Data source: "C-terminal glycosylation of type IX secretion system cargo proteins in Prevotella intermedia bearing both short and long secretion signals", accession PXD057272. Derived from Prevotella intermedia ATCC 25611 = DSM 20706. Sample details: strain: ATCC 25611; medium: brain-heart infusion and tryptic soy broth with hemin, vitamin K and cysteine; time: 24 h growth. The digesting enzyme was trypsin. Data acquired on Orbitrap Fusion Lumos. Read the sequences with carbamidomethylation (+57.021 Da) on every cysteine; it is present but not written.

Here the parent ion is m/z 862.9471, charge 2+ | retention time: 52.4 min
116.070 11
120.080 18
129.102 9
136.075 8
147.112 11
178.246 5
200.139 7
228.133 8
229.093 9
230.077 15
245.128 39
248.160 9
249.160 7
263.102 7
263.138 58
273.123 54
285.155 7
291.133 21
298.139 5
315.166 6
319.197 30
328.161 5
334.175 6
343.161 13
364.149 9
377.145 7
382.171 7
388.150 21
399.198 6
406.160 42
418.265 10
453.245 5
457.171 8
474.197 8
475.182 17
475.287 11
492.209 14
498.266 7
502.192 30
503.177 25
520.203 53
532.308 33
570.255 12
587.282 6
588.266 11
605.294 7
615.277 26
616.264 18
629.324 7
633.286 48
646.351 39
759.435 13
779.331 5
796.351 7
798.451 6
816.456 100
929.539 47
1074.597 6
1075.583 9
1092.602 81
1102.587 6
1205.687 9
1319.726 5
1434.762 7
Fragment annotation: 116.070 -> a1 | 120.080 -> Imm-F | 129.102 -> y1-H2O | 136.075 -> Imm-Y | 147.112 -> y1 | 200.139 -> int NI-CO | 228.133 -> int NI | 229.093 -> int NGG | 230.077 -> int DN | 248.160 -> y2 | 263.102 -> int FD | 263.138 -> a2 | 273.123 -> b2-H2O | 285.155 -> int GIN | 291.133 -> b2 | 319.197 -> y3 | 328.161 -> int NGGV | 334.175 -> int YIG | 343.161 -> int DNI | 377.145 -> int FDN | 388.150 -> b3-H2O | 406.160 -> b3 | 418.265 -> y4 | 475.287 -> y5 | 492.209 -> a4 | 502.192 -> b4-H2O | 503.177 -> b4-NH3 | 520.203 -> b4 | 532.308 -> y6 | 605.294 -> a5 | 615.277 -> b5-H2O | 616.264 -> b5-NH3 | 629.324 -> y7-NH3 | 633.286 -> b5 | 646.351 -> y7 | 759.435 -> y8 | 779.331 -> b6-NH3 | 796.351 -> b6 | 798.451 -> y9-H2O | 816.456 -> y9 | 929.539 -> y10 | 1074.597 -> y11-H2O | 1075.583 -> y11-NH3 | 1092.602 -> y11 | 1205.687 -> y12 | 1319.726 -> y13 | 1434.762 -> y14
First choice: (+42.01)-TFDNIYIGINGGVATK (70%)
Neutral mass: 1723.880 Da